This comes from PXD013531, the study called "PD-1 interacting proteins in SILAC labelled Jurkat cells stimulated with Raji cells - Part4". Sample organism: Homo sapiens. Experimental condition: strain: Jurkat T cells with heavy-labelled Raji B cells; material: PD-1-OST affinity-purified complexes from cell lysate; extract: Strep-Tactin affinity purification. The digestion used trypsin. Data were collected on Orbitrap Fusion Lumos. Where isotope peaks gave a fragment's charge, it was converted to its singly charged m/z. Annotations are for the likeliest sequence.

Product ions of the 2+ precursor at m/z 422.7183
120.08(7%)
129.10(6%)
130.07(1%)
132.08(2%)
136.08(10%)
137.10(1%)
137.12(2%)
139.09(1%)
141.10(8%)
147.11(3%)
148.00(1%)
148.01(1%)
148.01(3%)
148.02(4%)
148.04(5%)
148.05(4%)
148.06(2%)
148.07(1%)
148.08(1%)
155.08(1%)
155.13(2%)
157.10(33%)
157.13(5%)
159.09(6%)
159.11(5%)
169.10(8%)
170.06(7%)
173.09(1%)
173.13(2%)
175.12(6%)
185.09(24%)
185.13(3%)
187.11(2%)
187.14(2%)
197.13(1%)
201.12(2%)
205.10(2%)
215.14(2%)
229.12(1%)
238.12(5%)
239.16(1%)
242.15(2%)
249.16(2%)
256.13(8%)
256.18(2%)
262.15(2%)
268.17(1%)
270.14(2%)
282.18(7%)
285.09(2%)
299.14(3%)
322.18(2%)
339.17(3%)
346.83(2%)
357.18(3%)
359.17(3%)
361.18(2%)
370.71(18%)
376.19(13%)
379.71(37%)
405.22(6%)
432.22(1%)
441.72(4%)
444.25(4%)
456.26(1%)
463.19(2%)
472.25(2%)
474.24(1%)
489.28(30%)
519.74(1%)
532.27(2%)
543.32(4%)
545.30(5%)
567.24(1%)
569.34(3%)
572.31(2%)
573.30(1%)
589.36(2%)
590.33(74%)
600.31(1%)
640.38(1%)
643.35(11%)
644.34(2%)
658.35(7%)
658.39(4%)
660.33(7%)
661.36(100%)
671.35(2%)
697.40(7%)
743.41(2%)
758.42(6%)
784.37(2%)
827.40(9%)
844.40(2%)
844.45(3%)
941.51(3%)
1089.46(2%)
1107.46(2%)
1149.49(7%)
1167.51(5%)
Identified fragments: {"y1-H2O": 137.12, "y1": 155.13, "imm(W)": 159.09, "y2": 256.18, "y4": 444.25, "y5": 543.32, "y6": 658.35}
Rank 1: WDVSTTK(+8)
Conf.: fairly high, 85%
Close rivals: something unlisted - very low, 15%
Modified residues: a heavy SILAC label on K7 | Calculated mass: 843.4218 Da | Share of listed intensity explained: 4% | Cleavages seen: 5 of 6 | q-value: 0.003 | From protein: Bifunctional glutamate/proline--tRNA ligase (EPRS1, P07814) | Protein positions: 167-173 | Residues whose order the peaks leave open: S4-T5